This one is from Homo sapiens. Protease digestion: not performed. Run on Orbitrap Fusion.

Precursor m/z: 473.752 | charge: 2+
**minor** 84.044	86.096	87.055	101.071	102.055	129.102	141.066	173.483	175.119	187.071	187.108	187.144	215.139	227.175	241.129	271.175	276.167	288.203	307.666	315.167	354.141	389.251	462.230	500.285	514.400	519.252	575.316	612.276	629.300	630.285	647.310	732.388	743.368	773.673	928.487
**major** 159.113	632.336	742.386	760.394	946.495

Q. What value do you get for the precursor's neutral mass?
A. The expression (m/z − 1.00728) × 2 evaluates to 945.489 Da.

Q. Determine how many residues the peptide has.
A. 9 residues.

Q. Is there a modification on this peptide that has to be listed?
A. Nope.

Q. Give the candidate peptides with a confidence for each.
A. SVQGGETRI
P(correct): 99%
Competing matches: none

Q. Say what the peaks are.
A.
E-H2O immonium	84.04
L/I immonium	86.10
Q immonium	101.07
E immonium	102.06
a2	159.11
GE internal	187.07
b2	187.11
y2-NH3	271.18
y2	288.20
y6-H2O²⁺	307.67
b3	315.17
y3	389.25
y4-H2O	500.29
y5	575.32
y6	632.34
y7-H2O	742.39
y7-NH3	743.37
y7	760.39
p	946.50

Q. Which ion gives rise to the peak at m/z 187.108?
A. m/z 187.108 = b2; the first 2 residues (SV), charge 1+.

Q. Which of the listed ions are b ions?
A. b2 and b3.

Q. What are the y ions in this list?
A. y2, y3, y5, y6 and y7.

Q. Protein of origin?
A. E3 ubiquitin-protein ligase RNF14 (RNF14, Q9UBS8), residues 30 to 38.